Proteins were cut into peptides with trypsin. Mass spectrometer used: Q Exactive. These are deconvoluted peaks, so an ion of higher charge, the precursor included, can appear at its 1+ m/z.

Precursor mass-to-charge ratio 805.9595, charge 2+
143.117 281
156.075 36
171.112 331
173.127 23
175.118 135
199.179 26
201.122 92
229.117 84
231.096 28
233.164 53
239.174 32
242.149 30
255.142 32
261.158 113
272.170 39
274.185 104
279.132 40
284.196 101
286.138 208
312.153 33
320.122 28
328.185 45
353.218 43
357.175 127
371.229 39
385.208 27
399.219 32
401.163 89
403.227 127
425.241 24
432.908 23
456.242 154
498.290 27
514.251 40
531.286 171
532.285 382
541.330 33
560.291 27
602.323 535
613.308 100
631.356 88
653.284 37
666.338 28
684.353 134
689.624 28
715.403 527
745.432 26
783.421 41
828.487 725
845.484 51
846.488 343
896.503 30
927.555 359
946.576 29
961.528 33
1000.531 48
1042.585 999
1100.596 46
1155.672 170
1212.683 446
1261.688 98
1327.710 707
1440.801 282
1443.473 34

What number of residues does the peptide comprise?
15 residues.

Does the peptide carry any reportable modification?
None.

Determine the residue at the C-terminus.
R, arginine.

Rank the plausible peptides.
AVLDGLDVLLAQEVR (confidence 99%)

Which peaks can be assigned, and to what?
a2 143.117, b2 171.112, y1 175.118, int LD-CO 201.122, int LD 229.117, y2 274.185, b3 284.196, int LDG 286.138, int VLD 328.185, int QEV 357.175, a4 371.229, int VLDG 385.208, b4 399.219, int DGLD 401.163, y3 403.227, b5 456.242, y4 531.286, y5 602.323, b7-H2O 666.338, b7 684.353, y6 715.403, b8 783.421, y7 828.487, b9 896.503, y8 927.555, y9 1042.585, y10 1155.672, y11 1212.683, y12 1327.710, y13 1440.801

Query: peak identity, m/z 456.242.
The ion b5 gives the peak at m/z 456.242; it corresponds to the first 5 residues (AVLDG), charge 1+.

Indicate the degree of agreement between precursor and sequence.
+0.3 ppm, based on a calculated m/z of 805.9592.